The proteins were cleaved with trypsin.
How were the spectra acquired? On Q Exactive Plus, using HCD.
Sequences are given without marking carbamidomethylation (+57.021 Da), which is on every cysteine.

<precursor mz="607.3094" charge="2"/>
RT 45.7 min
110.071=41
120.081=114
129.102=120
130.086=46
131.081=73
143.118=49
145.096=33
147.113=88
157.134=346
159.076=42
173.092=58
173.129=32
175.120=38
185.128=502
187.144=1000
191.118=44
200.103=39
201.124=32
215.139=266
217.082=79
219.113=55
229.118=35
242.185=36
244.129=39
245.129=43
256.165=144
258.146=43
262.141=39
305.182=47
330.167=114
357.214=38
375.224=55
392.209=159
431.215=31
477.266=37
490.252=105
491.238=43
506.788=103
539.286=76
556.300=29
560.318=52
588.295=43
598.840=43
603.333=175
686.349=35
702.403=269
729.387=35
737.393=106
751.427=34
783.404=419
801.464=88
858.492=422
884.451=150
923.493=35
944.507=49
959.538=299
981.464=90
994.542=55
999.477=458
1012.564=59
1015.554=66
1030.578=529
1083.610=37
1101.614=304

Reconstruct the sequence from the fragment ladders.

Precursor m/z 607.3094, charge 2+, neutral mass 1212.604 Da.

Stepping through the y ions from the C-terminus, beginning from water plus a proton (19.018):
y1 147.113: +128.095 = K
y3 305.182: +158.069 = maybe A + S, or G + T; order not shown
y4 392.209: +87.027 = S
y5 539.286: +147.077 = F
y6 686.349: +147.063 = F
y7 783.404: +97.055 = P
y8 884.451: +101.047 = T
y9 999.477: +115.026 = D
Beyond the last y ion, up to the whole peptide (MH+): 214.13 = maybe L/I + T; order not shown

Take a proton (1.007) as the start and read the b series from the N-terminus:
b2 215.139: +214.132 = maybe L/I + T; order not shown
b3 330.167: +115.028 = D
b4 431.215: +101.048 = T

Reading, N- to C-terminus: {214.132}DTPFFS{158.069}K (unresolved stretches are given as masses).

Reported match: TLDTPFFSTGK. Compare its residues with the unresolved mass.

214.132 = TL (calculated 214.132)
158.069 = TG (calculated 158.069)
Whole peptide: calculated 1212.603 Da, measured 1212.604.

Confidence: almost certain
Labelled peaks: 147.11 [y(1)], 305.18 [y(3)], 392.21 [y(4)], 539.29 [y(5)], 686.35 [y(6)], 783.40 [y(7)], 884.45 [y(8)], 999.48 [y(9)], 215.14 [b(2)], 330.17 [b(3)], 431.22 [b(4)], 129.10 [y(1)-18], 130.09 [y(1)-17], 981.46 [y(9)-18], 491.24 [y(9)-18(2+)], 187.14 [a(2)], 120.08 [imm(F)]